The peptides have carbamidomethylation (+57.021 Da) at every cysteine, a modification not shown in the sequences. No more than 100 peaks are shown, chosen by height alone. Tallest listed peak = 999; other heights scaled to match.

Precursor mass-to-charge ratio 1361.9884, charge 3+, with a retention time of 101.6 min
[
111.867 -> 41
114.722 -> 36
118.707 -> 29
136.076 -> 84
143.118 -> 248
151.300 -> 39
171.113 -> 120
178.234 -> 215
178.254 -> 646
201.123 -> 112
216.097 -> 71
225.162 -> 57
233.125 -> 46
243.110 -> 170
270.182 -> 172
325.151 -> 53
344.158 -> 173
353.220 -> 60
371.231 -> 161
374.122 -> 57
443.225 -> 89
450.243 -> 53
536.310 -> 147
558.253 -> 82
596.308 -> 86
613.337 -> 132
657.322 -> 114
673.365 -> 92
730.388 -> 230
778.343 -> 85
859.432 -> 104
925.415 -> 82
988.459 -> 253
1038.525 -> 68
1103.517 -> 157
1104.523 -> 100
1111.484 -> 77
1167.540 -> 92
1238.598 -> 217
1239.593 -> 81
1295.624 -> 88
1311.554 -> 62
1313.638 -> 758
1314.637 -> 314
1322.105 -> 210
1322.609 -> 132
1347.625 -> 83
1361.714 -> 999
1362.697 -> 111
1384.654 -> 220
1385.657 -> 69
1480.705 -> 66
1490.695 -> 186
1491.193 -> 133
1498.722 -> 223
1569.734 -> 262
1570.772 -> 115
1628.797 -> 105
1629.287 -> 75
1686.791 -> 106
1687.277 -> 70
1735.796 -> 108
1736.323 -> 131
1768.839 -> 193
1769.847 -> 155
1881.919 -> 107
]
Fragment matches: [(136.076, "imm(Y)"), (143.118, "a2"), (171.113, "b2"), (201.123, "int(VT)"), (216.097, "int(TN)"), (270.182, "b3"), (353.220, "b4-18"), (371.231, "b4"), (374.122, "int(DEE)"), (536.310, "y4"), (596.308, "b6-18"), (657.322, "y11(2+)"), (673.365, "y5"), (730.388, "y6"), (859.432, "y7"), (988.459, "y8"), (1103.517, "y9"), (1104.523, "y9 isotope"), (1295.624, "y11-18"), (1313.638, "y11"), (1314.637, "y11 isotope"), (1384.654, "y12"), (1385.657, "y12 isotope"), (1480.705, "y13-18"), (1490.695, "y26(2+)"), (1491.193, "y26(2+) isotope"), (1498.722, "y13"), (1569.734, "y14"), (1628.797, "y28(2+)"), (1629.287, "y28(2+) isotope"), (1735.796, "y30(2+)"), (1768.839, "y16"), (1769.847, "y16 isotope"), (1881.919, "y17")]
Putative peptide: GIVTNEVDYLTADEEDKYFIAQANAPLDEEGHFLEK
Certainty: 50%
Not ruled out: GIVTNQVDYLTADEEDKYFIAQANAPLDEEGHFLEK picked at isotope +1 - 45%
Different peptides fit this precursor.
Observed mass: 4082.943 Da

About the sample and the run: Species sampled: Moorella thermoacetica ATCC 39073. The sample: strain: ATCC 39073. The protein sample was treated with trypsin for digestion. The spectra come from Orbitrap Fusion Lumos, and fragmentation was by HCD.